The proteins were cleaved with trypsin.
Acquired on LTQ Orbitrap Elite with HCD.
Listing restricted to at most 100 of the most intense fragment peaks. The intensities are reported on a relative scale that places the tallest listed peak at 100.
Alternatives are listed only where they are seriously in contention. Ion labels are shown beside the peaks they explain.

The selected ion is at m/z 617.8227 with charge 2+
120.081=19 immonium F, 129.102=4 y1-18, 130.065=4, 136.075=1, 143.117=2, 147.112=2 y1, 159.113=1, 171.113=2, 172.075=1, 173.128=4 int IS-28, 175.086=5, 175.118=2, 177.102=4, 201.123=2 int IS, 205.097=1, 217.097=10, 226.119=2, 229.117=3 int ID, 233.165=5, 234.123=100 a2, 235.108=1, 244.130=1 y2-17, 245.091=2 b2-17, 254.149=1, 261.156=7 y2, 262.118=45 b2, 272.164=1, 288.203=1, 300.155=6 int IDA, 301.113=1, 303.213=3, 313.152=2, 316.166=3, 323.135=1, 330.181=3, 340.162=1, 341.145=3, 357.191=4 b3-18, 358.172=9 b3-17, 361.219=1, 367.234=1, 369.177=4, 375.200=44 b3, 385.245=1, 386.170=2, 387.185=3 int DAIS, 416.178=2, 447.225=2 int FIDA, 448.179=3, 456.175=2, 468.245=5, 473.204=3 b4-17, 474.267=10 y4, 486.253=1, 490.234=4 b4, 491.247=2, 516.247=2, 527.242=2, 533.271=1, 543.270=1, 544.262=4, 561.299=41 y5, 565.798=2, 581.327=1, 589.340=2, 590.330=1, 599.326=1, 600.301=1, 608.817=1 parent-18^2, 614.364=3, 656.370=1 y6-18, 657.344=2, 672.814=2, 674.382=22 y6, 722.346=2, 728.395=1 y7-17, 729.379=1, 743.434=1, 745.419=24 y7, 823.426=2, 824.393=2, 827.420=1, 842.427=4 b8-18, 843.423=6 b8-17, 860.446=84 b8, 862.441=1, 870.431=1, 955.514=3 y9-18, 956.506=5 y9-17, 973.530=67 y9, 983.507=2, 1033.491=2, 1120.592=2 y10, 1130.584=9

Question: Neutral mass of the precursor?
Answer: 1233.631 Da; that is (m/z − 1.00728) times 2.

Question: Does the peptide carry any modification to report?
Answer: No reportable modification.

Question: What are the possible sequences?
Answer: NFIDAISVNNK 0.99

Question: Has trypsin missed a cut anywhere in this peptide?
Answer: No.

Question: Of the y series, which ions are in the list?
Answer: y1, y2, y4, y5, y6, y7, y9 and y10.